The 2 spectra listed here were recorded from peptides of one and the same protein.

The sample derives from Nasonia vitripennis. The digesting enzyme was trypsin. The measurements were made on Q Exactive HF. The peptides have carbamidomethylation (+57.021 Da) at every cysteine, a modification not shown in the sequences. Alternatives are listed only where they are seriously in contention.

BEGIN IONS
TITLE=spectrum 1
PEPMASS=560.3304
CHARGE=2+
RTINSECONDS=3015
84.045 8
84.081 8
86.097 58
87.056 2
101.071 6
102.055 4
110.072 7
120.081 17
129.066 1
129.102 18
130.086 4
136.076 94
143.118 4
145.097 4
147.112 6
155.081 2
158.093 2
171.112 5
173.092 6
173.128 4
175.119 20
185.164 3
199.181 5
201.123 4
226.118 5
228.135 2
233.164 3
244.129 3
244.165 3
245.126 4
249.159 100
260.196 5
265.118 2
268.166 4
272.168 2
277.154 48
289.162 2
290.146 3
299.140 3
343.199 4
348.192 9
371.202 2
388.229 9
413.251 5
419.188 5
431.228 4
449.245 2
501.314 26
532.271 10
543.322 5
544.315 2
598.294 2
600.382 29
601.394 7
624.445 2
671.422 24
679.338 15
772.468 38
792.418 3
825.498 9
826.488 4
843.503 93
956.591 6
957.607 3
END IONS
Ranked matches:
1. YLATAVIVNR	0.99
Fragment annotation: 175.119 y1+, 289.162 y2+, 388.229 y3+, 501.314 y4+, 600.382 y5+, 671.422 y6+, 772.468 y7+, 843.503 y8+, 956.591 y9+, 277.154 b2+, 348.192 b3+, 158.093 y1-NH3+, 371.202 y3-NH3+, 825.498 y8-H2O+, 413.251 y8-H2O++, 431.228 b4-H2O+, 249.159 a2+, 143.118 internal-AV-CO, 145.097 internal-AT-CO, 155.081 internal-AT-H2O, 171.112 internal-AV, 173.092 internal-AT, 226.118 internal-ATA-H2O, 244.129 internal-ATA, 343.199 internal-ATAV, 86.097 imm. L/I, 87.056 imm. N, 136.076 imm. Y

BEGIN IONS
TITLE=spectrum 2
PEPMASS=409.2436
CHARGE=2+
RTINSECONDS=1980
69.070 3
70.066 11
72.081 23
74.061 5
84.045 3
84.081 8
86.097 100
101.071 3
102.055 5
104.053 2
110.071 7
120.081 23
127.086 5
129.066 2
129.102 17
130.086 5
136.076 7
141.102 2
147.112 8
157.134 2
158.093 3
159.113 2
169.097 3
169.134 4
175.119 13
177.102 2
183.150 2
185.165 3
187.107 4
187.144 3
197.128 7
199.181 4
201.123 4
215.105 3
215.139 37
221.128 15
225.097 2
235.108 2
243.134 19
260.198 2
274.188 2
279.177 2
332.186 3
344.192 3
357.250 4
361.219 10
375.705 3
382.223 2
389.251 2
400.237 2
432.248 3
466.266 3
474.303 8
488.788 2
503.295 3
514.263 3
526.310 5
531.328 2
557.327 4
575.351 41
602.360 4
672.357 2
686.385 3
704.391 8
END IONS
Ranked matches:
1. IETLSVR	0.99
Fragment annotation: 175.119 y1+, 274.188 y2+, 361.219 y3+, 474.303 y4+, 575.351 y5+, 704.391 y6+, 243.134 b2+, 158.093 y1-NH3+, 344.192 y3-NH3+, 279.177 y5-H2O++, 686.385 y6-H2O+, 215.139 a2+, 400.237 prec-H2O++, 159.113 internal-SV-CO, 169.097 internal-SV-H2O, 187.107 internal-SV, 201.123 internal-LS, 72.081 imm. V, 74.061 imm. T, 84.045 imm. E-H2O, 86.097 imm. L/I, 102.055 imm. E

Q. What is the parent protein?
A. Eukaryotic translation initiation factor 3 subunit E (A0A7M7G5Q9).

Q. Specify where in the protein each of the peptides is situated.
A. YLATAVIVNR (259-268), IETLSVR (408-414).

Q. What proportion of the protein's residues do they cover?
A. 4% of the protein: 17 of 438 residues.